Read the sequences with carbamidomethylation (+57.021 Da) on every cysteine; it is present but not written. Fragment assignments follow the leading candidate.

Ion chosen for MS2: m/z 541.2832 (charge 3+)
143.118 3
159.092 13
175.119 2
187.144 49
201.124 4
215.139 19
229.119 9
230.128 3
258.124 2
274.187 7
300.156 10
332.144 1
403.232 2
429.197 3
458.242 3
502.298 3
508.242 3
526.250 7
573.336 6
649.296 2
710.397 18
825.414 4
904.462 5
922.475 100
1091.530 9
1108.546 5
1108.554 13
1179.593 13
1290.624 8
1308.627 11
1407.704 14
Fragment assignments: 159.09 is imm(W) | 175.12 is y1 | 187.14 is a2 | 201.12 is int VE-CO | 215.14 is b2 | 229.12 is int VE | 230.13 is int AW-CO | 258.12 is int AW | 274.19 is y2 | 300.16 is int VEA | 403.23 is y3 | 502.30 is y4 | 573.34 is y5 | 649.30 is int PDHAVE | 710.40 is y6 | 904.46 is y8-H2O | 922.48 is y8 | 1091.53 is y9-NH3 | 1108.55 is y9 | 1179.59 is y10 | 1290.62 is y11-H2O | 1308.63 is y11 | 1407.70 is y12
Top candidate: TLVEAWPDHAVEVR, 99%
Elemental formula: C73H112N20O22; Monoisotopic mass: 1620.8260 Da; Mass error: +1.1 ppm; Explained intensity: 92%; Stretches of unproven order: T1-L2, P7-D8

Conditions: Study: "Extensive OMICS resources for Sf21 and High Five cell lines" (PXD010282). The study covers Spodoptera frugiperda and Trichoplusia ni. Conditions of this sample: strain: High Five; material: cells; extract: tryptic peptides, high pH reversed-phase prefractionated; method: MaxQuant Andromeda peak list, HCD FTMS. Digestion was done with trypsin. Processing: isotope clusters collapsed and converted to charge 1; other peaks left as measured.